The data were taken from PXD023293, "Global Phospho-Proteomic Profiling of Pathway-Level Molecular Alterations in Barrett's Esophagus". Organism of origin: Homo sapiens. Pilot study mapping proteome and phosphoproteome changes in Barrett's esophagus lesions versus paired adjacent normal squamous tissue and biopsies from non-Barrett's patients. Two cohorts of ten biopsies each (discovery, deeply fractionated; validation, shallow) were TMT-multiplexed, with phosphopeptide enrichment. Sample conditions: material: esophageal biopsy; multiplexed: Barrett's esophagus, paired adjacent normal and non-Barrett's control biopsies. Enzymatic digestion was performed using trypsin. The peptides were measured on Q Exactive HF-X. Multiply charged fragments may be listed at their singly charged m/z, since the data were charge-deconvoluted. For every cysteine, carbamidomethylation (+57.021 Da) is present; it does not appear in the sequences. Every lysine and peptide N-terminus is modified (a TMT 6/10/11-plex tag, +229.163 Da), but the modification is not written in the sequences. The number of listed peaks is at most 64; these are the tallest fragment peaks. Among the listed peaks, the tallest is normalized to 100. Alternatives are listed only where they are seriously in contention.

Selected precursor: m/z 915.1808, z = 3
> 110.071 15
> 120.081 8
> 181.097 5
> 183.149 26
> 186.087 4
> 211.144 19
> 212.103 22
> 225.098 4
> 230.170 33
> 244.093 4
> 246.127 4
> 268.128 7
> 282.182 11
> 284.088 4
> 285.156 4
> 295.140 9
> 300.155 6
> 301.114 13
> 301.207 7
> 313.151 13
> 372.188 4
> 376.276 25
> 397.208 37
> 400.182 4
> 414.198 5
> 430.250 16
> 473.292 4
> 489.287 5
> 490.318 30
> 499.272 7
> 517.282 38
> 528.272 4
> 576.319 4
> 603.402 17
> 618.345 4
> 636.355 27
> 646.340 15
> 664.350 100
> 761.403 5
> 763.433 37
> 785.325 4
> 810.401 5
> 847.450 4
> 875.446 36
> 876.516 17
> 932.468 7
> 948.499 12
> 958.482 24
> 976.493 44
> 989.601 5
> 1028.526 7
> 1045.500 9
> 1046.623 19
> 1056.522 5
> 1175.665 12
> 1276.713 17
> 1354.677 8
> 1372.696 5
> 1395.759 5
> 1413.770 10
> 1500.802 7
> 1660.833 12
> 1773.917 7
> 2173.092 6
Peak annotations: 110.071 [immonium H], 230.170 [intact tag], 376.276 [y1], 489.287 [b3], 576.319 [b4], 1045.500 [b8]
Candidate: TTGSPENEILTVHYLLEQIK (high)
PTMs: only the fixed ones; Bond coverage: 4 of 19; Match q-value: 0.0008; Protein match: Endoplasmic reticulum metallopeptidase 1 (ERMP1, Q7Z2K6); Protein positions: 126-145; Organism: Homo sapiens